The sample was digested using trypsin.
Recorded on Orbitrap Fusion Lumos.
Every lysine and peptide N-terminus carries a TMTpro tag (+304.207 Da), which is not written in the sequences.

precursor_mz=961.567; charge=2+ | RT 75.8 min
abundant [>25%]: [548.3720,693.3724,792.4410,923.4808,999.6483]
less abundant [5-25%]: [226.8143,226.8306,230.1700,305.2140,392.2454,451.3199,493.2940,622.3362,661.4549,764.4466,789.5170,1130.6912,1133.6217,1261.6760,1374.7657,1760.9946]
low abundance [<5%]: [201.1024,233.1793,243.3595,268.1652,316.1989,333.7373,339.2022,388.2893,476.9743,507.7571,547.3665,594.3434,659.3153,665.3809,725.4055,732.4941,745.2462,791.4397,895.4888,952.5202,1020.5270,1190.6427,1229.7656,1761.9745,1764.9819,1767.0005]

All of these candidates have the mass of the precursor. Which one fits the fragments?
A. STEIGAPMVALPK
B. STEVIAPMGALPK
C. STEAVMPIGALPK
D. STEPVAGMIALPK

C

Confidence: 0.99
Labelled peaks: int. PIG (268.1652), cleaved tag (305.2140), int. PIGA (339.2022), b1 (392.2454), y1 (451.3199), b2 (493.2940), y2 (548.3720), a3 (594.3434), b3 (622.3362), y3 (661.4549), a4 (665.3809), b4 (693.3724), y4 (732.4941), a5 (764.4466), y5 (789.5170), b5 (792.4410), a6 (895.4888), b6 (923.4808), y7 (999.6483), b7 (1020.5270), y8 (1130.6912), b8 (1133.6217), b9 (1190.6427), y9 (1229.7656), b10 (1261.6760), b11 (1374.7657)